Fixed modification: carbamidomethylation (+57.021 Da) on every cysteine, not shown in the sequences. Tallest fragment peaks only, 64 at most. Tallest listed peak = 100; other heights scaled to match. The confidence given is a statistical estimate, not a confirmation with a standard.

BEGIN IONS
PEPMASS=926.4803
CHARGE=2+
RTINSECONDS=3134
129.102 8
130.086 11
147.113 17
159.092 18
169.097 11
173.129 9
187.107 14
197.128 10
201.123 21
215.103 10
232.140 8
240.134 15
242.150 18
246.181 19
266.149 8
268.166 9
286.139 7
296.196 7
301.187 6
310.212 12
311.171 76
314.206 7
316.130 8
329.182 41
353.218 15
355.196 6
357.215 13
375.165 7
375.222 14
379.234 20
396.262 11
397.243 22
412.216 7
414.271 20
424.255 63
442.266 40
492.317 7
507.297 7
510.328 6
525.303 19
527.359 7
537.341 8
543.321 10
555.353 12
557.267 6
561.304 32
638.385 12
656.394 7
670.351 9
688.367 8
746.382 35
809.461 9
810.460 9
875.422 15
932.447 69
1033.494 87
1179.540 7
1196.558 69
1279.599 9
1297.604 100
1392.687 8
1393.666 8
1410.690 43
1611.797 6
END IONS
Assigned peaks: 147.113 (y1); 246.181 (y2); 375.222 (y3); 561.304 (y4); 746.382 (y6); 875.422 (y7); 932.447 (y8); 1033.494 (y9); 1196.558 (y10); 1297.604 (y11); 1410.690 (y12); 242.150 (b3); 329.182 (b4); 442.266 (b5); 555.353 (b6); 656.394 (b7); 129.102 (y1-H2O); 130.086 (y1-NH3); 357.215 (y3-H2O); 1179.540 (y10-NH3); 1279.599 (y11-H2O); 1392.687 (y12-H2O); 1393.666 (y12-NH3); 311.171 (b4-H2O); 424.255 (b5-H2O); 537.341 (b6-H2O); 638.385 (b7-H2O); 301.187 (a4); 414.271 (a5); 527.359 (a6); 173.129 (int. IS-CO); 201.123 (int. IS); 296.196 (int. ISL-H2O); 314.206 (int. ISL); 316.130 (int. WE); 159.092 (imm. W)
Top hit: GAISLLTYTGEGQWEVK
Est. probability: 0.99
Elemental formula: C84H130N20O27
Calculated mass: 1850.9414 Da
Backbone bonds with an ion: 13 of 16
Organism: Homo sapiens
Neutral mass: 1850.946 Da

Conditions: Sample origin: Homo sapiens. Peptides were fragmented with HCD.